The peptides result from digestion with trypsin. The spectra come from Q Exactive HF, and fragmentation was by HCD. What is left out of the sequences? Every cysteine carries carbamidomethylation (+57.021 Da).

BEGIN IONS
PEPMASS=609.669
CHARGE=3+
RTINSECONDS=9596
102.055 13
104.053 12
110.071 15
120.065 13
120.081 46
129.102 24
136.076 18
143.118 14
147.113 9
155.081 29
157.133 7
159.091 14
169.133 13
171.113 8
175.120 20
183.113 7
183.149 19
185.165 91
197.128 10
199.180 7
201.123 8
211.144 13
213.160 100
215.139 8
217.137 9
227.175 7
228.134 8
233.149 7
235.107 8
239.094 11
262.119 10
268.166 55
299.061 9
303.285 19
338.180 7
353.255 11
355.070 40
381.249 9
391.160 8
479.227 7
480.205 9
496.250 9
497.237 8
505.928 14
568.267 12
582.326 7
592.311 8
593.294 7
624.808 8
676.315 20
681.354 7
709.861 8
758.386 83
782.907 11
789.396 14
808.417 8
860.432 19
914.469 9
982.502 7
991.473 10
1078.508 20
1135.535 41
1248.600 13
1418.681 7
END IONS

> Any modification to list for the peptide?
No, none to report.

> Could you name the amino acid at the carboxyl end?
Arginine, written R.

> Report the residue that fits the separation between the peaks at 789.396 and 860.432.
With a residue mass of 71.037, alanine (A) matches the gap of 71.036.

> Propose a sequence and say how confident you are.
LVVPGLLGSMALSNHYR
Confidence: confident, 99%

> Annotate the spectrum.
104.053 → imm M
110.071 → imm H
136.076 → imm Y
143.118 → int(GL-CO)
155.081 → int(PG)
169.133 → int(VP-CO)
171.113 → int(GL)
175.120 → y_1
183.113 → int(LS-H2O)
185.165 → a_2
197.128 → int(VP)
199.180 → int(LL-CO)
201.123 → int(LS)
213.160 → b_2
227.175 → int(LL)
268.166 → int(PGL)
338.180 → y_2
381.249 → int(PGLL)
496.250 → y_8²⁺
505.928 → y_14³⁺
568.267 → y_10²⁺
624.808 → y_11²⁺
676.315 → y_5
681.354 → y_12²⁺
709.861 → y_13²⁺
758.386 → y_14²⁺
789.396 → y_6
860.432 → y_7
991.473 → y_8
1078.508 → y_9
1135.535 → y_10
1248.600 → y_11